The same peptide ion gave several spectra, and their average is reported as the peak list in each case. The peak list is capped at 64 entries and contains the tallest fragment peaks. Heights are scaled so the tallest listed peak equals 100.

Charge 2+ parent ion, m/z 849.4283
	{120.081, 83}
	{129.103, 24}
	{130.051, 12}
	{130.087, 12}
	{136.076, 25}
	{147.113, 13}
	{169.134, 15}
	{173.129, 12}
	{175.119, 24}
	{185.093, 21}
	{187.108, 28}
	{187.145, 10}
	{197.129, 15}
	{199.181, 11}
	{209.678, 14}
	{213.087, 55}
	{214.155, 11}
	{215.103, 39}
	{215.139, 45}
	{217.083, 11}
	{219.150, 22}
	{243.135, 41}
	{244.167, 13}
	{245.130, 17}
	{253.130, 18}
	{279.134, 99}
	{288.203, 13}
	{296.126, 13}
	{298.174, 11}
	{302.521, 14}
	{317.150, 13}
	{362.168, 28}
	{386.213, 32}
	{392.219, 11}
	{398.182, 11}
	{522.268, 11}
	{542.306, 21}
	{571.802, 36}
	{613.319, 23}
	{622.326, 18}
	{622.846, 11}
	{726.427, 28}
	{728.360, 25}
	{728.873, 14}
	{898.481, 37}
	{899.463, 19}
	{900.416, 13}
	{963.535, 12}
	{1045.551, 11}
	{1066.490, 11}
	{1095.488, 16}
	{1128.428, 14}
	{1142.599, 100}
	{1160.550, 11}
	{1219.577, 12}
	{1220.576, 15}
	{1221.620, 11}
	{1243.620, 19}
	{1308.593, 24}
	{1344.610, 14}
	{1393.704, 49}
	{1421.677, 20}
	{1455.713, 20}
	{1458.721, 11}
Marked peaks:
175.119: y1
386.213: y4
542.306: y6
726.427: y8
898.481: y10
1045.551: y11
1142.599: y12
571.802: y12(2+)
1243.620: y13
622.326: y13(2+)
1455.713: y15
728.360: y15(2+)
243.135: b2
613.319: y13-H2O(2+)
215.139: a2
120.081: F immonium
728.873: y15(2+) M+1
First choice: LEPDTPFGDALGVGPGR (confident, 99%)
PTMs: none | Elemental formula: C75H116N20O25 | Matched intensity: 39% | Backbone bonds with an ion: 9 of 16

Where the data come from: Sample species: Escherichia coli. Spectra were acquired by HCD fragmentation.